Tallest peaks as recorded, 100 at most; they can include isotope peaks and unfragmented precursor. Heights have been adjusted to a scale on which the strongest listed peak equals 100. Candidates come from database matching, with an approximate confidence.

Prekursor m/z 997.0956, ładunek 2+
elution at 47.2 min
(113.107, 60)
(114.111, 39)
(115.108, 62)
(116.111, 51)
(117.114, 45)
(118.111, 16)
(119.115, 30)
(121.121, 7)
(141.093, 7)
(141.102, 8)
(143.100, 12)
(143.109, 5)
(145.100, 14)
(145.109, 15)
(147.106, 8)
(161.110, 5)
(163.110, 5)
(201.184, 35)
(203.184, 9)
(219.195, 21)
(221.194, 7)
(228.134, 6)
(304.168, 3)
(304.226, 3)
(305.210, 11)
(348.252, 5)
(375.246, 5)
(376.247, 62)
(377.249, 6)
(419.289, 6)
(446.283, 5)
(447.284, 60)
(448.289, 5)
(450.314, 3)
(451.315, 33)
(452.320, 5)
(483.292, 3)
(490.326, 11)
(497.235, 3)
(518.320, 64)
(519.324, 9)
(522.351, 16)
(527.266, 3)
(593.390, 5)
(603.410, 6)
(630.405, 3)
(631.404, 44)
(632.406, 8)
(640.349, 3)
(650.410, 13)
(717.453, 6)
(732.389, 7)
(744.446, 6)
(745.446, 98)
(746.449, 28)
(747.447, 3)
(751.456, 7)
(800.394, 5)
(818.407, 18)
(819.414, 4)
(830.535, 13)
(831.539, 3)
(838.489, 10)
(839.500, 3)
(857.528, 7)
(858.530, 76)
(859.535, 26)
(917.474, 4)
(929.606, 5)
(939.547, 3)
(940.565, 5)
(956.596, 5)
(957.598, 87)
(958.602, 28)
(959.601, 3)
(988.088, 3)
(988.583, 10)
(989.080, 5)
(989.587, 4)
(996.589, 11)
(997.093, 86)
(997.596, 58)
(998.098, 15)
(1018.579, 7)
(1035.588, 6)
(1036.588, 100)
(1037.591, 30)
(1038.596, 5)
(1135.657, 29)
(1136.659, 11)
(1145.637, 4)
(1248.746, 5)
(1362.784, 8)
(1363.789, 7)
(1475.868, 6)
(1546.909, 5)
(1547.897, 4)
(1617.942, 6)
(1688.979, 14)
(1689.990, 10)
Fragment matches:
113.107  tag reporter
114.111  tag reporter
115.108  tag reporter
116.111  tag reporter
117.114  tag reporter
118.111  tag reporter
119.115  tag reporter
121.121  tag reporter
228.134  internal LN
305.210  tag ion
348.252  a1
376.247  b1
377.249  b1 13C
419.289  a2
447.284  b2
448.289  b2 13C
451.315  y1
452.320  y1 13C
490.326  a3
518.320  b3
519.324  b3 13C
522.351  y2
593.390  y3
603.410  a4
631.404  b4
632.406  b4 13C
650.410  y4
717.453  a5
745.446  b5
746.449  b5 13C
747.447  b5 13C2
751.456  y5
830.535  a6
831.539  a6 13C
838.489  y6
839.500  y6 13C
858.530  b6
859.535  b6 13C
929.606  a7
940.565  b7-NH3
957.598  b7
958.602  b7 13C
959.601  b7 13C2
988.088  precursor-H2O++
988.583  precursor-NH3++
989.080  precursor-NH3++ 13C
989.587  precursor-NH3++ 13C2
997.093  precursor++
997.596  precursor++ 13C
998.098  precursor++ 13C2
1018.579  y8-H2O
1036.588  y8
1037.591  y8 13C
1038.596  y8 13C2
1135.657  y9
1136.659  y9 13C
1248.746  y10
1362.784  y11
1363.789  y11 13C
1475.868  y12
1546.909  y13
1617.942  y14
Possible peptides: {"[iTRAQ8plex]-AAALNIVPTSTGAAK[iTRAQ8plex]": 0.99}
Modifications: an iTRAQ 8-plex tag on the N-terminus and an iTRAQ 8-plex tag on K15
Chemical formula: C74[13C]14H153N23[15N]2O26
Theoretical neutral mass: 1992.1829 Da
Mass error: -3.1 ppm
Share of listed intensity explained: 84%
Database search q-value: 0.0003
Neutral mass: 1992.177 Da

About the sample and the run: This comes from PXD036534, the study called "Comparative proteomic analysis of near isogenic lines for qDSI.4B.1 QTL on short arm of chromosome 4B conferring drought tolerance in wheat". Organism(s): Triticum aestivum. Conditions of this sample: strain: near-isogenic line pair qDSI.4B.1-8; material: flag leaf; time: 7 days after anthesis; fraction: 8. For digestion, trypsin was used. Acquired on Q Exactive HF.